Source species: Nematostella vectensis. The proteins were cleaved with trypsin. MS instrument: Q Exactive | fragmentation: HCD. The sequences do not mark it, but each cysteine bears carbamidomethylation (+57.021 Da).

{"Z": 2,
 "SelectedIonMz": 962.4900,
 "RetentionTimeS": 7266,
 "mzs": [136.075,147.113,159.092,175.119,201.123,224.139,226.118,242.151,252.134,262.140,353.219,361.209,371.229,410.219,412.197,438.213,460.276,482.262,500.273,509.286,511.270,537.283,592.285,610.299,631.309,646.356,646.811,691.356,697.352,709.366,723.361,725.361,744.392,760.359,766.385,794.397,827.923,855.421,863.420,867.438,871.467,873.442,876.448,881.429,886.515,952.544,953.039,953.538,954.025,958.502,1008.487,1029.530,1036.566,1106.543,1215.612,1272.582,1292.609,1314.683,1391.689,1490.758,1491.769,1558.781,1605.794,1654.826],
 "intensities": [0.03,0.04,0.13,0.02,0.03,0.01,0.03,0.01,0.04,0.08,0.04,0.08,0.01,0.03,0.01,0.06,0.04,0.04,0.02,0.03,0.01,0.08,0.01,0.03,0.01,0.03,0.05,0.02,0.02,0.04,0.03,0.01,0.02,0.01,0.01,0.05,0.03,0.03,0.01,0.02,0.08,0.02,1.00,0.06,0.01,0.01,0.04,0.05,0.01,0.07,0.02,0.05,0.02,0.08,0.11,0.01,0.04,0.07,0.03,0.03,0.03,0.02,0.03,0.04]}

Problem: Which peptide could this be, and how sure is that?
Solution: ATPPGWVWASPQWVVDK - 0.99

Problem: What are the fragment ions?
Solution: 876.448 is y15^2+, 159.092 is W immonium, 1215.612 is y10, 262.140 is y2, 361.209 is y3, 871.467 is y7, 537.283 is internal PPGWV, 958.502 is y8, 1314.683 is y11, 438.213 is internal PPGW, 1029.530 is y9, 1654.826 is y14, 460.276 is y4, 147.113 is y1, 252.134 is b3-H2O, 709.366 is b7, 827.923 is y14^2+, 646.356 is y5, 723.361 is internal PPGWVW, 226.118 is internal PQ, 610.299 is b6, 867.438 is y15-H2O^2+, 691.356 is b7-H2O, 242.151 is a3, 592.285 is b6-H2O, 412.197 is internal PQW, 511.270 is internal PQWV, 725.361 is internal PQWVVD